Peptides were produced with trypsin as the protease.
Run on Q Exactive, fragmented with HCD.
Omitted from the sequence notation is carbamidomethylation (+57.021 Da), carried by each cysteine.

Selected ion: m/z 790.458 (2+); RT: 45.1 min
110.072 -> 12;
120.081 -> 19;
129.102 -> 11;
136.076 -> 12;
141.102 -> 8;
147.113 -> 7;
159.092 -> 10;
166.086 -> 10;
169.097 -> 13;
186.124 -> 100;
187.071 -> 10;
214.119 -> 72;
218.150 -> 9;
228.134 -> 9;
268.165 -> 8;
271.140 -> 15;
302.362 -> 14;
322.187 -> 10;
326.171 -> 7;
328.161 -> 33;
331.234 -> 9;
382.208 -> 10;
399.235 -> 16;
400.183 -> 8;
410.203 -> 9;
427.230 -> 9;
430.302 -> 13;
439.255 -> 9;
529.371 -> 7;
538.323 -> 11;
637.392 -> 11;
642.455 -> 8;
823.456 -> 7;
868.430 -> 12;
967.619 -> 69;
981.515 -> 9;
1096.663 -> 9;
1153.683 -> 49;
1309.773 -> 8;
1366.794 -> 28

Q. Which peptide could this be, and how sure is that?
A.
1. NVGGVGEPLDLVVLAK: confident, 99%

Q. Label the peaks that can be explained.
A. 129.102 -> y1-H2O, 147.113 -> y1, 186.124 -> a2, 187.071 -> internal-GE, 214.119 -> b2, 218.150 -> y2, 271.140 -> b3, 326.171 -> internal-PLD, 328.161 -> b4, 331.234 -> y3, 399.235 -> a5, 410.203 -> b5-NH3, 427.230 -> b5, 430.302 -> y4, 439.255 -> internal-PLDL, 529.371 -> y5, 538.323 -> internal-PLDLV, 637.392 -> internal-PLDLVV, 642.455 -> y6, 967.619 -> y9, 1096.663 -> y10, 1153.683 -> y11, 1309.773 -> y13, 1366.794 -> y14

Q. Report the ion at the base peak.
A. m/z 186.124 corresponds to a2, i.e. the first 2 residues (NV), charge 1+, minus CO.

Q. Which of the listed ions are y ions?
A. y1, y2, y3, y4, y5, y6, y9, y10, y11, y13 and y14.

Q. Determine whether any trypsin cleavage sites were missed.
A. It has none.

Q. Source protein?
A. Adenylate/guanylate cyclase domain-containing protein (JBK99_12995, A0AAN5Q2L7), residues 422 to 437 (shared; other genes: 3).